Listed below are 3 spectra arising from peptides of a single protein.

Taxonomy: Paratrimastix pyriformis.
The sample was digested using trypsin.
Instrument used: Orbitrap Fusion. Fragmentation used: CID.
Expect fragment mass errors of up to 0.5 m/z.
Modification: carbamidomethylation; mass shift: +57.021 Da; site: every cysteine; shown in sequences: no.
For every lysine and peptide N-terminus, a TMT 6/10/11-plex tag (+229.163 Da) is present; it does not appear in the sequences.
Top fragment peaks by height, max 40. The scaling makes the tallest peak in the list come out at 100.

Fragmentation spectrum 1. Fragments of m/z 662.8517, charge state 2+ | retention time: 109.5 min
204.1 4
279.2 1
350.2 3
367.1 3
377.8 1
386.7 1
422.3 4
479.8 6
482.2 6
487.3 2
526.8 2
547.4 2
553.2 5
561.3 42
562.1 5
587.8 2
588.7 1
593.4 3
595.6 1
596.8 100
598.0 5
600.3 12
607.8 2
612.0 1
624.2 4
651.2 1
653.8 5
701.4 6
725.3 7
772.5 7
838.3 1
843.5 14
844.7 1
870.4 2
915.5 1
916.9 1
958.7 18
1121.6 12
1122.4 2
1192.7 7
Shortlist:
1) SGLLTAADYAN 99%
Labelled peaks: b8 (958.7), b7 (843.5), b4 (600.3), b9 (1121.6), b6 (772.5), b10 (1192.7), y7 (725.3), y4 (482.2), b5 (701.4), prec-H2O²⁺ (653.8), y5 (553.2), y6 (624.2), y2 (204.1), y3-NH3 (350.2), y3 (367.1), b3 (487.3), b7 isotope (844.7)

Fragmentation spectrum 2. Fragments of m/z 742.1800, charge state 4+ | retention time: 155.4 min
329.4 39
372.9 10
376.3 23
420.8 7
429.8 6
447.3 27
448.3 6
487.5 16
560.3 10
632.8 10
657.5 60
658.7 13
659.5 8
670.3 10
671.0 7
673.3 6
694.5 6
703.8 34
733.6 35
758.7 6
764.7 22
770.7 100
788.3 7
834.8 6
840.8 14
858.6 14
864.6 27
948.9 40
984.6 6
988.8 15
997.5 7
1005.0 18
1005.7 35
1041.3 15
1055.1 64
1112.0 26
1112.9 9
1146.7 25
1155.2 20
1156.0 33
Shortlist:
1) ALCVAQTPAELYHLVLVNSPLAK 99%
Labelled peaks: b17²⁺ (1055.1), y4 (657.5), y15²⁺ or b15²⁺ (948.9), y4²⁺ (329.4), y2 (447.3), y18²⁺ or b18²⁺ (1112.0), y1 (376.3), b19²⁺ (1155.2), b16²⁺ (1005.0), b7²⁺ (487.5), y6 (858.6), y4 isotope (658.7), y5²⁺ or b5²⁺ (372.9), y3 (560.3), y16²⁺ (997.5), y2 isotope (448.3), y6²⁺ (429.8), b4 (673.3)

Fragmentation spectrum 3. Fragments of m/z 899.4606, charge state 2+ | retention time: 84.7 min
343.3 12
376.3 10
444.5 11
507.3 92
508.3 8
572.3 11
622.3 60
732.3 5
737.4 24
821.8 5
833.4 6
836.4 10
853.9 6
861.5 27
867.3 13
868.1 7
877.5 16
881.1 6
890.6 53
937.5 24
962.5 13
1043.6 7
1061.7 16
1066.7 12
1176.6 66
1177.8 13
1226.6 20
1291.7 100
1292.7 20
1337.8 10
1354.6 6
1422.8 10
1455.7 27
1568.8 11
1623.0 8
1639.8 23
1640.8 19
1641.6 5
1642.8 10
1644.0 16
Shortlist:
1) LTQCETVDDMK 99%
Labelled peaks: b9 (1291.7), y2 (507.3), b8 (1176.6), y3 (622.3), prec-H2O²⁺ (890.6), y10 (1455.7), b5 (861.5), y4 (737.4), y6 (937.5), b9 isotope (1292.7), y8 (1226.6), b7 (1061.7), b8 isotope (1177.8), b6 (962.5), b1 (343.3), y7 (1066.7), b3 (572.3), b2 (444.5), b10 (1422.8), y9-NH3 (1337.8), y5 (836.4), y1 (376.3), y2 isotope (508.3), b7-H2O (1043.6), a5 (833.4), y9 (1354.6), b4 (732.3)

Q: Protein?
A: V-type proton ATPase subunit (PAPYR_3653, A0ABQ8UM46).

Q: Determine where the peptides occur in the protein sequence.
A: SGLLTAADYAN (20-30), LTQCETVDDMK (31-41), ALCVAQTPAELYHLVLVNSPLAK (142-164).

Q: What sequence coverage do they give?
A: 45 of 392 residues (11%).